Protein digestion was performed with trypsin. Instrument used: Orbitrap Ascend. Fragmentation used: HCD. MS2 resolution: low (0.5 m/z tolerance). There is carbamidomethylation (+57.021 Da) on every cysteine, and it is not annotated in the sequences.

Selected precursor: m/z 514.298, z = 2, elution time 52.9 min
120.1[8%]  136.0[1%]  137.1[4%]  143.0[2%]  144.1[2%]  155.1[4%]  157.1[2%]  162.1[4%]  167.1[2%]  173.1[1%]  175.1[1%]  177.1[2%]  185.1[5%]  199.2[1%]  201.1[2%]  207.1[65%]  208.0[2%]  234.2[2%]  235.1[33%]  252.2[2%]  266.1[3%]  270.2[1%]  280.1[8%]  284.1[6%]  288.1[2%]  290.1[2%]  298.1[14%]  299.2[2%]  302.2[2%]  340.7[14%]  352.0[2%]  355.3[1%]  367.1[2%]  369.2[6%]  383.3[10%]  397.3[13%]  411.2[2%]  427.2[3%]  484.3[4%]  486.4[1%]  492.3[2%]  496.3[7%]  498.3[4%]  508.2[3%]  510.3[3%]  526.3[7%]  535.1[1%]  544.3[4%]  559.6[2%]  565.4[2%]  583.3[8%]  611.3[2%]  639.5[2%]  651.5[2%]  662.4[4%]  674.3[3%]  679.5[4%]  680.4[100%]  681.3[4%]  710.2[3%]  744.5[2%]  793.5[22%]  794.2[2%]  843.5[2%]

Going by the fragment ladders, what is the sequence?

Precursor m/z 514.298 at 2+ works out to 1026.581 Da neutral mass.

The y series is read from the C-terminus and starts from water plus a proton (19.018):
y? 155.1: +136.1 = a gap of unknown composition
y? 284.1: +129.0 = E
y? 383.3: +99.2 = V
y? 496.3: +113.0 = L/I
y? 583.3: +87.0 = S
y? 680.4: +97.1 = P
y? 793.5: +113.1 = L/I
The last y ion falls 234.1 short of MH+, which corresponds to a gap that may be A + Y, or F + S, or H + P, or M(+15.99) + S (this step gives no order)

The steps fix <234.1>LPSLVE<136.1>, where a mass stands for residues that they leave open. Leu and Ile weigh the same, so both are written L.

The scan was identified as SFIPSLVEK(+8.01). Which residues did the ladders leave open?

The gap of 234.1 is SF, calculated 234.100.
The gap of 136.1 is K(+8.01), calculated 136.109.
Its calculated mass is 1026.584 Da, and the precursor gives 1026.581.

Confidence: 99%
Assigned peaks:
* 680.4 = y6+
* 207.1 = a2+
* 235.1 = b2+
* 793.5 = y7+
* 340.7 = y6++
* 397.3 = y7++
* 383.3 = y3+
* 120.1 = F immonium
* 583.3 = y5+
* 496.3 = y4+
* 284.1 = y2+
* 137.1 = y1-H2O+
* 155.1 = y1+
* 662.4 = y6-H2O+
* 681.3 = y6+ 13C
* 427.2 = b4-H2O+
* 266.1 = y2-H2O+
* 565.4 = y5-H2O+